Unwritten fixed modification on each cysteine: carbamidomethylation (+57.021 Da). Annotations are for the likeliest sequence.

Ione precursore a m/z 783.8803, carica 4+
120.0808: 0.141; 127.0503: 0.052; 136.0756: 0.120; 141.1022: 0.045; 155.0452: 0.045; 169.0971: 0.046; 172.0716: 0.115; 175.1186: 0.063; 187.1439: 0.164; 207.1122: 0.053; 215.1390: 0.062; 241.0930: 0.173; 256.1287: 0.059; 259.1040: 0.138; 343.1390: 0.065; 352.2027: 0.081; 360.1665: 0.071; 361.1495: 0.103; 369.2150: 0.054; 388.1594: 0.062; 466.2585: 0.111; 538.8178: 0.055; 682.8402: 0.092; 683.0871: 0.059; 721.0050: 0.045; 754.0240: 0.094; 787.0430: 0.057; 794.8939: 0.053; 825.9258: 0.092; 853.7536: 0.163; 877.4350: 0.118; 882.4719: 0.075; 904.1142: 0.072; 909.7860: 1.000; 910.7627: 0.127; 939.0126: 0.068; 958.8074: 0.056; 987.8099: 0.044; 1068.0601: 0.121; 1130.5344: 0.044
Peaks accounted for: 120.08 imm(F) | 141.10 internal PA-CO | 155.05 b2-NH3 | 169.10 internal PA | 172.07 b2 | 175.12 y1 | 241.09 b3-H2O | 256.13 internal PAS | 259.10 b3 | 352.20 y5^2+ | 369.22 internal PASL | 388.16 b4-H2O | 466.26 y7^2+ | 721.01 y18^3+ | 754.02 y19^3+ | 787.04 y20^3+ | 794.89 y12^2+ | 853.75 y22^3+ | 877.44 y23^3+ | 909.79 y24^3+ | 958.81 y25^3+ | 987.81 y26^3+ | 1130.53 y19^2+
Leading candidate: GNSFPASLVVAAEEGDREQEDLDRWVSR (fairly confident, 90%)
Modifications: none
Precursor error: +0.4 ppm
Bond coverage: 12 of 27
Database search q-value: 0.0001

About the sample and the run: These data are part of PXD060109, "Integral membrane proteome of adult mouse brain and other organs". The sample was prepared from Mus musculus. The sample: genotype: wild type; material: spleen; extract: integral membrane fraction (carbonate-extracted); time: adult. Proteolysis was carried out with trypsin.